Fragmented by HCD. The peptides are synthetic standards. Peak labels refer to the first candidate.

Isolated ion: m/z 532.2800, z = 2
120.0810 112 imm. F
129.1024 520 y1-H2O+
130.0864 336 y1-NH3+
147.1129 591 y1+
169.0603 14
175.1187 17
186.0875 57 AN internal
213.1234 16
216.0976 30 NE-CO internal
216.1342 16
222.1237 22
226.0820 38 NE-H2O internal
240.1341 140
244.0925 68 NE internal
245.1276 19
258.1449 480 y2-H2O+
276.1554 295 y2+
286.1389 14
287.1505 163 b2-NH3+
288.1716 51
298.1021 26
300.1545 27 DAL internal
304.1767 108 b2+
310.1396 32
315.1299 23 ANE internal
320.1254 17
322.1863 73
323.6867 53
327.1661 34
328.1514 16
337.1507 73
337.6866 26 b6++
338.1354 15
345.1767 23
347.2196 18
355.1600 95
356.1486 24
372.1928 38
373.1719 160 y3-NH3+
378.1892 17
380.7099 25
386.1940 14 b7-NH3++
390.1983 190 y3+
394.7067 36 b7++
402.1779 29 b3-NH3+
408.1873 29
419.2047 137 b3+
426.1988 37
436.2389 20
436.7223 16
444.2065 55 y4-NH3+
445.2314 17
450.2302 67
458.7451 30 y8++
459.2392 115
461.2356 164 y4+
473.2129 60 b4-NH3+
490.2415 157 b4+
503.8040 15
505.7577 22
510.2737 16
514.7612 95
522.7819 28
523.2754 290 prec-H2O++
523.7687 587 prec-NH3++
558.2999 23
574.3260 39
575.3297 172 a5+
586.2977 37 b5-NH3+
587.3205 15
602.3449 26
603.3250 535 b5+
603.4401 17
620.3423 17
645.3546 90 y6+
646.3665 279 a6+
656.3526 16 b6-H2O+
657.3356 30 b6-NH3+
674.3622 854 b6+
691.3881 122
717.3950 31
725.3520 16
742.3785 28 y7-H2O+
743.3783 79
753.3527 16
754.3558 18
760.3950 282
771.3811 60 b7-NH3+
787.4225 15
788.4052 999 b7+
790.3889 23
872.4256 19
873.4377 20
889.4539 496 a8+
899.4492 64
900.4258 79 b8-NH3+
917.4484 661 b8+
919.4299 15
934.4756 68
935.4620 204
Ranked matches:
- FRDALANEK: confident, 99%
Molecular formula: C46H74N14O15 | Monoisotopic mass: 1062.5458 Da | Precursor error: -0.3 ppm | Bonds covered: 8 of 8 | Residues the ladder does not order: none